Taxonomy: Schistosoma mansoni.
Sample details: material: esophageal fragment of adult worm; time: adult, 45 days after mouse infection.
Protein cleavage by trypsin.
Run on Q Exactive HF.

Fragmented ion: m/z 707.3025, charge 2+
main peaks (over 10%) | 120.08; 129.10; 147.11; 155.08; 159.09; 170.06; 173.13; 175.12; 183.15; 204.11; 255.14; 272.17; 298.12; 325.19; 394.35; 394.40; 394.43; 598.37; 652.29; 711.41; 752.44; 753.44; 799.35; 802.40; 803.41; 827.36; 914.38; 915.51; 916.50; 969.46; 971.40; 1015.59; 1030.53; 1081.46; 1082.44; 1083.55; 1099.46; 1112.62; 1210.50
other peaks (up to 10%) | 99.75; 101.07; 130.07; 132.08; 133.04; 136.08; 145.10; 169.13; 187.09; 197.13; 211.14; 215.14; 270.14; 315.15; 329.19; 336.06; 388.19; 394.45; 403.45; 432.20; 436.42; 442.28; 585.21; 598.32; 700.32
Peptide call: WQQGDFGYC(cam)PR
P(correct): 99%
Molecular formula: C63H84N18O18S | Monoisotopic mass: 1412.5932 Da | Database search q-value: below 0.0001 | Source protein: Casein kinase II subunit beta (G4VM90) | Measured neutral mass: 1412.590 Da
Fragment matches: imm Q = 101.07, imm F = 120.08, imm C(cam) = 133.04, imm Y = 136.08, imm W = 159.09, y1 = 175.12, y2-NH3 = 255.14, y2 = 272.17, b2-NH3 = 298.12, b2 = 315.15, y3 = 432.20, y5 = 652.29, y6 = 799.35, y7 = 914.38, y8 = 971.40, y9-H2O = 1081.46, y9-NH3 = 1082.44, y9 = 1099.46, y10-NH3 = 1210.50